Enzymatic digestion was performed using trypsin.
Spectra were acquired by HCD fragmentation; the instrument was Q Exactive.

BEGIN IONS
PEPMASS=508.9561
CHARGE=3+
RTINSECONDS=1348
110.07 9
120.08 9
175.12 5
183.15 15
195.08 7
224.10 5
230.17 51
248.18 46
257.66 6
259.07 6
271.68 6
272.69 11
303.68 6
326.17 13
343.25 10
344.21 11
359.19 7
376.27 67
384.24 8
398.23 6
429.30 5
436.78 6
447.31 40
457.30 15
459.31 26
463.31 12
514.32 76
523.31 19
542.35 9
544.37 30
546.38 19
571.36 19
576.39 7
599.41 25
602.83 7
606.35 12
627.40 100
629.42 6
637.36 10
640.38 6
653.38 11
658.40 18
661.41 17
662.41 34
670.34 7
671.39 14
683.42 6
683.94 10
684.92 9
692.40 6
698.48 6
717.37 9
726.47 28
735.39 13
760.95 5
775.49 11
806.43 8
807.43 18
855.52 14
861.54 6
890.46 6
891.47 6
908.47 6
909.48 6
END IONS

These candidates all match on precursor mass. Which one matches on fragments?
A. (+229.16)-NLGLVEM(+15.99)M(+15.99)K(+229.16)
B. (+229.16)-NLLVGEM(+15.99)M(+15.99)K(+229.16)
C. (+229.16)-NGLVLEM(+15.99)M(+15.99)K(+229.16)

Option A.

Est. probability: 0.99
Annotated peaks: 627.40 (b4), 514.32 (b3), 376.27 (y1), 230.17 (cleaved tag), 726.47 (b5), 459.31 (y2-CH4SO), 599.41 (a4), 523.31 (y2), 457.30 (b2), 855.52 (b6), 735.39 (y4-CH4SO), 606.35 (y3-CH4SO), 344.21 (b1), 670.34 (y3), 698.48 (a5), 429.30 (a2)